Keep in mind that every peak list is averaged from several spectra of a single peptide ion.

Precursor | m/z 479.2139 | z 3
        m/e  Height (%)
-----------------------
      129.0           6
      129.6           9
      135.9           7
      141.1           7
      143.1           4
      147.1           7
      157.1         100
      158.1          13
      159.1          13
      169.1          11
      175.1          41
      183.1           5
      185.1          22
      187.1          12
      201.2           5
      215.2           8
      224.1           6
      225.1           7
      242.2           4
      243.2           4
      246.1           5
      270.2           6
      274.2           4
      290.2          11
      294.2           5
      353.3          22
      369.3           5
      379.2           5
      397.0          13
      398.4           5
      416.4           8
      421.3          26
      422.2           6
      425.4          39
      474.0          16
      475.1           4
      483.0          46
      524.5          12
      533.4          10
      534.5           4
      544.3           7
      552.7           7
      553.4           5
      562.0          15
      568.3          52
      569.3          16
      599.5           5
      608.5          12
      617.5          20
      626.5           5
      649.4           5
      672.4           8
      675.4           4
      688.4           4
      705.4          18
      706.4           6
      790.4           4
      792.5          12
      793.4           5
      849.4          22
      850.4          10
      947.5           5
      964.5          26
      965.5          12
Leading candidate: ALEGTN[+0.9840]GSHFMDR (prob. 0.99)
Modifications: deamidation on N6
Formula: C59H90N18O22S
Monoisotopic mass: 1434.6198 Da
Intensity explained: 70%
Bond coverage: 11 of 12
Peak labels: 175.1 = y1 +R, 290.2 = y2 +D, 421.3 = y3 +M, 568.3 = y4 +F, 705.4 = y5 +H, 792.5 = y6 +S, 397.0 = y6^2, 849.4 = y7 +G, 425.4 = y7^2, 964.5 = y8 +N[+0.9840], 483.0 = y8^2, 533.4 = y9^2 +T, 562.0 = y10^2 +G, 626.5 = y11^2 +E, 185.1 = b2 +AL, 294.2 = b6^2, 688.4 = y5-NH3, 524.5 = y9-H2O^2, 617.5 = y11-H2O^2, 157.1 = y1-H2O or a2, 353.3 = y5^2 or b4-H2O, 422.2 = y3 iso1, 569.3 = y4 iso1, 706.4 = y5 iso1, 793.4 = y6 iso1, 850.4 = y7 iso1, 965.5 = y8 iso1

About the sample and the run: Sample source (organism): Zea mays. Precursor fragmentation: HCD. Fragment tolerance: 0.5 m/z.